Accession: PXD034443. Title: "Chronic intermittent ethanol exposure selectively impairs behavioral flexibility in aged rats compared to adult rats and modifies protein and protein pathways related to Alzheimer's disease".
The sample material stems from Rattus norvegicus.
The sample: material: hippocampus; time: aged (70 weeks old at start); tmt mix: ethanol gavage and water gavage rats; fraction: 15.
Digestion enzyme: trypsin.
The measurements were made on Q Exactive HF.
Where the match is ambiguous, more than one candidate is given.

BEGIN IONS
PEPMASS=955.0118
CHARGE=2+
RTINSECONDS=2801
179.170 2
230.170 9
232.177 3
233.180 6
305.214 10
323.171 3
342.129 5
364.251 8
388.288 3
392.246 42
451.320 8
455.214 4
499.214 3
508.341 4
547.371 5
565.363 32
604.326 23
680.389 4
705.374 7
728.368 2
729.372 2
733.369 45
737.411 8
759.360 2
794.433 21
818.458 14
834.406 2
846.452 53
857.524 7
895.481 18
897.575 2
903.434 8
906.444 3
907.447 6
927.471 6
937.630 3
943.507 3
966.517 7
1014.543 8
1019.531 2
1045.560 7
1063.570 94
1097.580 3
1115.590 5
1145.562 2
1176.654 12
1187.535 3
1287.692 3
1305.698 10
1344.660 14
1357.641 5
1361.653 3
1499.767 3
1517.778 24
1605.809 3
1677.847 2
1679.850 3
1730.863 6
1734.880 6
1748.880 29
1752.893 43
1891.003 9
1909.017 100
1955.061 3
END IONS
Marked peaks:
mz,ion
305.214,intact tag
342.129,int. PDE
364.251,a1
392.246,b1
451.320,y1
455.214,int. PDEL
499.214,int. PATGGD
508.341,y2
565.363,y3
604.326,b3
680.389,y4
705.374,a4
733.369,b4
737.411,y5
794.433,y6
818.458,a5
846.452,b5
895.481,y7
943.507,b6
966.517,y8
1014.543,b7
1045.560,y9-H2O
1063.570,y9
1097.580,b8-H2O
1115.590,b8
1176.654,y10
1287.692,y11-H2O
1305.698,y11
1344.660,b11
1499.767,y13-H2O
1517.778,y13
1909.017,parent
What it could be:
1. (tmtpro)-SPDELPATGGDGGK(tmtpro): 0.99
Modified residues: a TMTpro tag on the N-terminus and a TMTpro tag on K14
Chemical formula: C69[13C]14H135N17[15N]4O29
Calculated mass: 1908.0086 Da
Precursor mass error: +0.3 ppm
Share of listed intensity explained: 76%
Measured neutral mass: 1908.009 Da
Residues the ladder does not order: P2-D3